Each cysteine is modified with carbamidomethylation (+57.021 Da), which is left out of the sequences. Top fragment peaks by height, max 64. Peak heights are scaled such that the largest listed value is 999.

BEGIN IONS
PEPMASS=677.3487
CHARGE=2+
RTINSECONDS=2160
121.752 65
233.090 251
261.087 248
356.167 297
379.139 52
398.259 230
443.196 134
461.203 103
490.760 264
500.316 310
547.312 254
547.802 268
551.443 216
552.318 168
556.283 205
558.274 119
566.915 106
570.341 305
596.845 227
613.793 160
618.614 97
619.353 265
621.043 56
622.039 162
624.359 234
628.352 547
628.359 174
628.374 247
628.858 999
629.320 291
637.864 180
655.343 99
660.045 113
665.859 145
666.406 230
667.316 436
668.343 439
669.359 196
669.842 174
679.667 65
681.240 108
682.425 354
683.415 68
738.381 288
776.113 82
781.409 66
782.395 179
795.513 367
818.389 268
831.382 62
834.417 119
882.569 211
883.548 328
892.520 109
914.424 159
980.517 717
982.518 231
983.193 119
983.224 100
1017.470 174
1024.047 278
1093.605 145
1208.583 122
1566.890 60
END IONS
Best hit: EMISLLS(+79.97)PQKK (almost certain, 99%)
PTMs: phosphorylation on S7; Elemental formula: C56H101N14O20PS; Precursor error: +4.0 ppm; Matched intensity: 35%; Protein: Afadin- and alpha-actinin-binding protein (SSX2IP, Q9Y2D8); Organism: Homo sapiens; Observed mass: 1352.683 Da
Peak annotations: 980.517 is y(8), 668.343 is precursor-H2O++, 667.316 is y(5), 795.513 is y(7)-H3PO4, 682.425 is y(6)-H3PO4, 500.316 is y(4), 356.167 is b(3)-H2O, 490.760 is y(8)++, 547.312 is y(9)++, 261.087 is b(2), 398.259 is y(7)-H3PO4++, 556.283 is b(5)-H2O, 669.359 is b(6)-H2O, 628.359 is precursor-H3PO4++, 1093.605 is y(9), 443.196 is b(4)-H2O, 461.203 is b(4)

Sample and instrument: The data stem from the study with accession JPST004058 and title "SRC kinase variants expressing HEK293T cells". Taxonomy: Homo sapiens. Sample details: strain: HEK293T; material: cell lysate; extract: TiO2 phosphopeptide enrichment; genotype: GFP only (control). Enzyme: trypsin.